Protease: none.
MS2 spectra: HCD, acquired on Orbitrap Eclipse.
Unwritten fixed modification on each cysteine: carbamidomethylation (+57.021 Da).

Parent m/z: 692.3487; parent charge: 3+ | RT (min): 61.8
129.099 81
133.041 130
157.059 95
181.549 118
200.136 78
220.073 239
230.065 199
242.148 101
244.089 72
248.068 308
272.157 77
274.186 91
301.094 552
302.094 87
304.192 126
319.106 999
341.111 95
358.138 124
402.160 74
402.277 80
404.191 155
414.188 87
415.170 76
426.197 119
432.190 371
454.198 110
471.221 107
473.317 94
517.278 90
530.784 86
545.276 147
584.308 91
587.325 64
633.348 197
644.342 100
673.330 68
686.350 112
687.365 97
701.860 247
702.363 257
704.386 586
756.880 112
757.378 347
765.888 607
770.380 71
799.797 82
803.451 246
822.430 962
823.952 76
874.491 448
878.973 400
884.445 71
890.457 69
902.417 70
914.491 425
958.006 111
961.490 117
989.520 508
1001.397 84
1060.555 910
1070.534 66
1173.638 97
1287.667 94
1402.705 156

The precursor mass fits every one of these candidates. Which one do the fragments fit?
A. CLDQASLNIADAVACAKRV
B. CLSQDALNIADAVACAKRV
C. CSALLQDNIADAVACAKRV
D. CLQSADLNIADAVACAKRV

C: CSALLQDNIADAVACAKRV. Series b and y, matched ions: 16 for A, 16 for B, 27 for C and 16 for D.

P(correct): 99%
Peak annotations: b3 at 319.106, y15^2 at 822.430, y10 at 1060.555, y14^2 at 765.888, y6 at 704.386, b3-H2O at 301.094, y9 at 989.520, y8 at 874.491, y17^2 at 914.491, y16^2 at 878.973, b4 at 432.190, y14-NH3^2 at 757.378, b2 at 248.068, y13^2 M+1 at 702.363, y13^2 at 701.860, y7 at 803.451, a2 at 220.073, y5 at 633.348, y13 at 1402.705, b5 at 545.276, a1 at 133.041, int(QDN) at 358.138, y14-H2O^2 at 756.880, prec-H2O^3 at 686.350, y18^2 at 958.006, int(LQDN) at 471.221, int(LQ) at 242.148, y12^2 at 644.342, y6-NH3 at 687.365, y11 at 1173.638, y4 at 473.317, y12 at 1287.667, y2 at 274.186, a5 at 517.278, y10^2 at 530.784, y3 at 402.277, b8 at 902.417, b6 at 673.330, y11^2 at 587.325